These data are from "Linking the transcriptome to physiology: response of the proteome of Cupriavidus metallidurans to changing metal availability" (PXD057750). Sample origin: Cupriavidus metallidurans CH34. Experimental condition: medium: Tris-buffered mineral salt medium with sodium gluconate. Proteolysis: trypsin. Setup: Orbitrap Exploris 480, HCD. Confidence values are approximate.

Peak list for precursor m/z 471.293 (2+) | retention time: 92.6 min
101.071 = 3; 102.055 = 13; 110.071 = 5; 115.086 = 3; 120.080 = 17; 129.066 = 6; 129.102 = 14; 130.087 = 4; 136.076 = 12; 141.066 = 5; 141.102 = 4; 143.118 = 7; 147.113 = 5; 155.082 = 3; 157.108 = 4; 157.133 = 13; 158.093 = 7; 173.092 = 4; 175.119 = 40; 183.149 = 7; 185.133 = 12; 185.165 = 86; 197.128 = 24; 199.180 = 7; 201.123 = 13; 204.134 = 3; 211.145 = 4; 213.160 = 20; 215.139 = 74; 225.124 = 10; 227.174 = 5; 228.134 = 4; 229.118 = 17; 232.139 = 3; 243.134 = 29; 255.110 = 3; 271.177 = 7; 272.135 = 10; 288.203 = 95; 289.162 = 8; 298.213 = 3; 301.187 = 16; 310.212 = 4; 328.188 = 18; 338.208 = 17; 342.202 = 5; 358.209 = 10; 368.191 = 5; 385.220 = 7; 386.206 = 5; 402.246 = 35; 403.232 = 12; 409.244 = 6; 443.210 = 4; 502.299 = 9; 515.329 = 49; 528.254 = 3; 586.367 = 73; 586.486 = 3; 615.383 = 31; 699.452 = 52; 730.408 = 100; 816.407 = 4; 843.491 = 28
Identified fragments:
y1 175.119
y2 289.162
y3 402.246
y4 515.329
y5 586.367
y6 699.452
b2 243.134
y1-H2O 157.108
y1-NH3 158.093
y2-NH3 272.135
y3-NH3 385.220
b2-H2O 225.124
b3-H2O 338.208
b4-H2O 409.244
a1 102.055
a2 215.139
LLA internal 298.213
Call: ELLALLNR (99%)
Source protein: Bifunctional chorismate mutase/prephenate dehydratase (pheA, Q1LQH4); Residues: 49-56; Organism: Cupriavidus metallidurans; Neutral mass: 940.571 Da; Stretches of unproven order: E1-L2